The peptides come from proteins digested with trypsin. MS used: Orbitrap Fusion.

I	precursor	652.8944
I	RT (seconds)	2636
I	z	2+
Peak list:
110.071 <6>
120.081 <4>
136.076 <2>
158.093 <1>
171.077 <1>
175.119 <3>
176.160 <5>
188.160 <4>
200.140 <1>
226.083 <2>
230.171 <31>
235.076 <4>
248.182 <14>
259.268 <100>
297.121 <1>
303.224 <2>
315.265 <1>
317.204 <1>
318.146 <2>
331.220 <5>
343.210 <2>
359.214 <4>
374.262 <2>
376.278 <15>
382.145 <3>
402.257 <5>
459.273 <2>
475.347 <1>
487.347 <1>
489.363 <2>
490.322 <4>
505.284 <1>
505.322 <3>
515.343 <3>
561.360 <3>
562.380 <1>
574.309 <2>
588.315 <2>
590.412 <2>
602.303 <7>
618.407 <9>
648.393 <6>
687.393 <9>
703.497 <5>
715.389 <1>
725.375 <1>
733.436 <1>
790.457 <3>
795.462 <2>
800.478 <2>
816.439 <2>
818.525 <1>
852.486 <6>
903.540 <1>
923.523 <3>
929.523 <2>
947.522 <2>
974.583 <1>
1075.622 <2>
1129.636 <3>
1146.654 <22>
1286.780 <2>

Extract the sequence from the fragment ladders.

The precursor, m/z 652.8944 with charge state 2+, has neutral mass 1303.774 Da.

y ladder (C-terminus first), start = water + proton (19.018):
y1 376.278: +357.260 = K(+229.16)
y2 505.322: +129.044 = E
y3 618.407: +113.085 = L/I
y4 733.436: +115.029 = D
y5 790.457: +57.021 = G
y6 903.540: +113.083 = L/I
y7 974.583: +71.043 = A
MH+ minus the last y ion: 330.20 = T with the terminal +229.16

The b series is read from the N-terminus and starts from a proton (1.007):
b1 331.220: +330.213 = T with the terminal +229.16
b2 402.257: +71.037 = A
b3 515.343: +113.086 = L/I
b5 687.393: +172.050 = a mass that would fit D + G
b6 800.478: +113.085 = L/I
b7 929.523: +129.045 = E
Whole peptide (MH+, less water) minus the last b ion: 357.25 = K(+229.16)

The peptide matched here is [TMT6plex]-TAIGDIEK[TMT6plex]; its mass is calculated as 1303.775 Da. The ladders do not distinguish L from I.

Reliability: high, 99%
Fragment annotation: 230.171 [cleaved tag]; 376.278 [y(1)]; 687.393 [b(5)]; 618.407 [y(3)]; 331.220 [b(1)]; 402.257 [b(2)]; 790.457 [y(5)]; 505.322 [y(2)]; 515.343 [b(3)]; 800.478 [b(6)]; 929.523 [b(7)]; 374.262 [a(2)]; 303.224 [a(1)]; 903.540 [y(6)]; 733.436 [y(4)]; 487.347 [a(3)]; 974.583 [y(7)]